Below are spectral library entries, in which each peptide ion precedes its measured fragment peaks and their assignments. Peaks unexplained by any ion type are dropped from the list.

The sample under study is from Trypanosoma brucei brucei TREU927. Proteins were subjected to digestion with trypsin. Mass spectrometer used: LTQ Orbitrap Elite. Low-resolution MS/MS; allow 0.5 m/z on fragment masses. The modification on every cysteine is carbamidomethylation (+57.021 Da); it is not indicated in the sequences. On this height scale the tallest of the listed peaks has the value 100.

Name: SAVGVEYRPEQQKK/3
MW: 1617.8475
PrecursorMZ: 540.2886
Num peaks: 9
297.1 3 b4-H2O
315.2 3 b4
414.3 3 b5
487.8 67 y12^3
511.5 3 y13^3
603.6 33 y9^2
653.1 16 y10^2
681.6 100 y11^2
731.1 72 y12^2
Probability correct: 99%

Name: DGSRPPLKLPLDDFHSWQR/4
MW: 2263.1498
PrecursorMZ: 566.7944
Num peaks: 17
430.8 39 b12^3 or y6^2
434.3 17 y10^3
472.2 18 y11^3 or y3-NH3
473.8 22 b9-H2O^2
482.9 36 b9^2
488.4 11 y7^2
558.2 14 y4-H2O
576.3 16 y4
642.0 11 y10-H2O^2
645.6 12 b12^2
651.0 100 y10^2
703.1 53 b13^2
707.7 14 y11^2
723.5 5 b7
851.6 9 b8
852.5 4 b8 13C
964.6 4 b9
Probability correct: 99%